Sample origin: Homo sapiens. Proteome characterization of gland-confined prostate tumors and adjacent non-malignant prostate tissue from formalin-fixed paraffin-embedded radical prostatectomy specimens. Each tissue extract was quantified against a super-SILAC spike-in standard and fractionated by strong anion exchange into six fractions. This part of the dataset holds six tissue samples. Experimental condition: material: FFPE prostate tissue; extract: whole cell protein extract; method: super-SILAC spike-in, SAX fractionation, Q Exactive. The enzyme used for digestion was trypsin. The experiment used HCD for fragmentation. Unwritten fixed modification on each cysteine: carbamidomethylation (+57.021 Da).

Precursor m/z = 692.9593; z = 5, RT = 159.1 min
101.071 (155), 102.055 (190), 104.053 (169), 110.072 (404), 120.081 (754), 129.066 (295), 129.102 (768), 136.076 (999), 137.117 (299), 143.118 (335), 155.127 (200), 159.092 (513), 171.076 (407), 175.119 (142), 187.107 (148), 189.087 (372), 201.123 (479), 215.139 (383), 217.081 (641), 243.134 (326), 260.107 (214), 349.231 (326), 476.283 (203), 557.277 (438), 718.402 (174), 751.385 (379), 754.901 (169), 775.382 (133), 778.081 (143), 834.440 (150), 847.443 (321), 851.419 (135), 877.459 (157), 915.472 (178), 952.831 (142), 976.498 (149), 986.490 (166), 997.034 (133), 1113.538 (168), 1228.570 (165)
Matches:
#1 TDLEMQIEGLKEELAYLKKN[+0.9840]HEEEISTLR (80%)
#2 TDLEMQ[+0.9840]IEGLKEELAYLKKNHEEEISTLR (5%)
Species: Homo sapiens
What each peak is (top candidate):
101.071 155 imm(Q)
102.055 190 imm(E)
104.053 169 imm(M)
110.072 404 imm(H)
120.081 754 n/a
129.066 295 n/a
129.102 768 n/a
136.076 999 imm(Y)
137.117 299 n/a
143.118 335 n/a
155.127 200 n/a
159.092 513 n/a
171.076 407 n/a
175.119 142 y(1)
187.107 148 n/a
189.087 372 a(2)
201.123 479 n/a
215.139 383 n/a
217.081 641 b(2)
243.134 326 n/a
260.107 214 n/a
349.231 326 n/a
476.283 203 y(4)
557.277 438 y(9)++
718.402 174 y(6)
751.385 379 n/a
754.901 169 n/a
775.382 133 n/a
778.081 143 n/a
834.440 150 y(21)+++
847.443 321 y(7)
851.419 135 n/a
877.459 157 y(22)+++
915.472 178 n/a
952.831 142 n/a
976.498 149 y(8)
986.490 166 n/a
997.034 133 n/a
1113.538 168 y(9)
1228.570 165 y(10)